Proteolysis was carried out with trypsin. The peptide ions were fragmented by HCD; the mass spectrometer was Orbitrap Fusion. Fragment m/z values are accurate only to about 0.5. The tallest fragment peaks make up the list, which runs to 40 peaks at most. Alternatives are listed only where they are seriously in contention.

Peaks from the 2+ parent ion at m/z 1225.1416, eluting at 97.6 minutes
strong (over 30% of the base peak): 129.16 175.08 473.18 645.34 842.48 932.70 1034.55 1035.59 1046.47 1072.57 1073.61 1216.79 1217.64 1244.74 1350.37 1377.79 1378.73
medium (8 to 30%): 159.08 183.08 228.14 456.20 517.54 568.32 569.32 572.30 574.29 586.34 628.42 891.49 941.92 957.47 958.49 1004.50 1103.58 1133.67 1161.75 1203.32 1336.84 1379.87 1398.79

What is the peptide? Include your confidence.
SGTLNLKQDDPFELFVAATNIR
Assignment confidence: high, 99%

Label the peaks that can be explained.
175.08 -> y1, 228.14 -> b3-H2O, 456.20 -> b5-NH3, 473.18 -> b5, 568.32 -> b6-H2O, 574.29 -> y5, 586.34 -> b6, 628.42 -> y6-NH3, 645.34 -> y6, 842.48 -> b8, 891.49 -> y8, 932.70 -> y16++, 957.47 -> b9, 1004.50 -> y9, 1046.47 -> y18++, 1072.57 -> b10, 1073.61 -> b10 iso1, 1133.67 -> y10, 1377.79 -> y12, 1378.73 -> y12 iso1

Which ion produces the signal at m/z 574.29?
m/z 574.29: y5, the last 5 residues (ATNIR), charge 1+.

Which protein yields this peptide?
RNA cytidine acetyltransferase (Nat10, Q8K224), residues 82 to 103.

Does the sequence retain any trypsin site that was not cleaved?
1 found, after K7.